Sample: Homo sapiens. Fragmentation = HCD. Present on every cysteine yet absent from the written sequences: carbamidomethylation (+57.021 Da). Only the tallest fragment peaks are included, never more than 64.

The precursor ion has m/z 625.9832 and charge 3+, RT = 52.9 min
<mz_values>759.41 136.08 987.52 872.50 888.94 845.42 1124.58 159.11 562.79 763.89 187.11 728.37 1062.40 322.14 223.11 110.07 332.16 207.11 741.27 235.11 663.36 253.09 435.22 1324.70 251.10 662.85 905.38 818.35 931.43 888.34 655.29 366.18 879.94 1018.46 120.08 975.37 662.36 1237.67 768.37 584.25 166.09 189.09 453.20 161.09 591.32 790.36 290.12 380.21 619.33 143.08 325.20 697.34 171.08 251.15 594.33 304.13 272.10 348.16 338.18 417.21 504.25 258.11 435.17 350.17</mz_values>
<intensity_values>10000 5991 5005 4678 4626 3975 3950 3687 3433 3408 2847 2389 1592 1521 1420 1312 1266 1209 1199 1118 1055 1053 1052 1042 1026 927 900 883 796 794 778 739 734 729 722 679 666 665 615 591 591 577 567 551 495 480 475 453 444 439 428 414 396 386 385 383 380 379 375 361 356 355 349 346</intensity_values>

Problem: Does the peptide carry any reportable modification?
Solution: No.

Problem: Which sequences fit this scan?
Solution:
1) VSYAMSLHDLPARPTAF (0.99)

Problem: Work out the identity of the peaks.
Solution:
immonium H	110.07
immonium F	120.08
immonium Y	136.08
a2	159.11
y1	166.09
b2	187.11
internal-YA-CO	207.11
internal-SY-CO	223.11
internal-YA	235.11
internal-SY	251.10
internal-LH	251.15
internal-HD	253.09
internal-AMS-H2O	272.10
internal-AMS	290.12
internal-SYA-H2O	304.13
internal-SYA	322.14
internal-PAR	325.20
b3-H2O	332.16
internal-SLH	338.18
b3	350.17
y7²⁺	380.21
y4-H2O	417.21
y4	435.22
y10²⁺	562.79
y5	591.32
internal-PARPTA	594.33
y11²⁺	619.33
y6	662.36
y12²⁺	662.85
y12²⁺ M+1	663.36
y13²⁺	728.37
y7	759.41
y14²⁺	763.89
y15²⁺	845.42
y8	872.50
y16-H2O²⁺	879.94
y16²⁺	888.94
y9	987.52
y10	1124.58
y11	1237.67
y12	1324.70

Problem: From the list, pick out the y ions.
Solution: y1, y4, y5, y6, y7, y8, y9, y10, y11, y12, y13, y14, y15 and y16.